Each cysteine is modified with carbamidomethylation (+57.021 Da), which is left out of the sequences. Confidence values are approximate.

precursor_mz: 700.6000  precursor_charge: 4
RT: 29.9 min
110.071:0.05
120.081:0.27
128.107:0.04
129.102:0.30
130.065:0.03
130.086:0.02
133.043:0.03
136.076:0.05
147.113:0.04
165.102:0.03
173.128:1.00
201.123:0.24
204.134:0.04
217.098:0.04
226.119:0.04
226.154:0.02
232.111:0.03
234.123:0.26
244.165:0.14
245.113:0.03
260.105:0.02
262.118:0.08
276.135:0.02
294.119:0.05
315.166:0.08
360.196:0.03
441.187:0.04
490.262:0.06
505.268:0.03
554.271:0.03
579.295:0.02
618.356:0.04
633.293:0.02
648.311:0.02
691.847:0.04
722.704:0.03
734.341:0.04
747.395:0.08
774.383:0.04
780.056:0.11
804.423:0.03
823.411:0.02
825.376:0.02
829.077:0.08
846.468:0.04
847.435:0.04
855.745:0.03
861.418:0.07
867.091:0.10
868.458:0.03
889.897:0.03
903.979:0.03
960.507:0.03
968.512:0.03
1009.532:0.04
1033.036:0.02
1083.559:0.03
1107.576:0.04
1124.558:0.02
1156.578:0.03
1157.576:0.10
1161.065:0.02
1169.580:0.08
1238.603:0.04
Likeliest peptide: TVNFGDTEEAKKQINDYVEKGTQGK
How sure: 99%
Elemental formula: C120H191N33O44; Mass error: -0.5 ppm; Taxon: Homo sapiens; Measured neutral mass: 2798.371 Da; Order not shown by the fragments: T1-V2, G5-D6, E9-K11, K12-I14, G21-T22
Peaks accounted for: {"a2": 173.13, "y1-H2O": 129.10, "Imm-F": 120.08, "internal-NF-CO": 234.12, "b2": 201.12, "y21+++": 780.06, "y23+++": 867.09, "y22+++": 829.08, "internal-NF": 262.12, "y21++": 1169.58, "y7": 747.40, "b3": 315.17, "y5": 490.26, "Imm-Y": 136.08, "y1": 147.11, "y8": 846.47, "y2": 204.13, "y6": 618.36, "y9": 1009.53, "y11": 1238.60, "y9++": 505.27, "y19+++": 722.70, "y14++": 804.42, "y19++": 1083.56, "y17++": 968.51, "y10-NH3++": 554.27, "b22+++": 823.41, "y10": 1124.56, "y21-NH3++": 1161.07, "y1-NH3": 130.09, "y18++": 1033.04}

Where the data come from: Sample organism: Homo sapiens. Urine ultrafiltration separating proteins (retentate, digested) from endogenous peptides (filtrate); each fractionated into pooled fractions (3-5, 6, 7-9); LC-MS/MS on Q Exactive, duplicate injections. Sample conditions: material: urine; clinical group: healthy; extract: protein fraction (ultrafiltration retentate, digested); fraction: fraction 7-9; method: LC-MS/MS, Q Exactive. The experiment used HCD for fragmentation.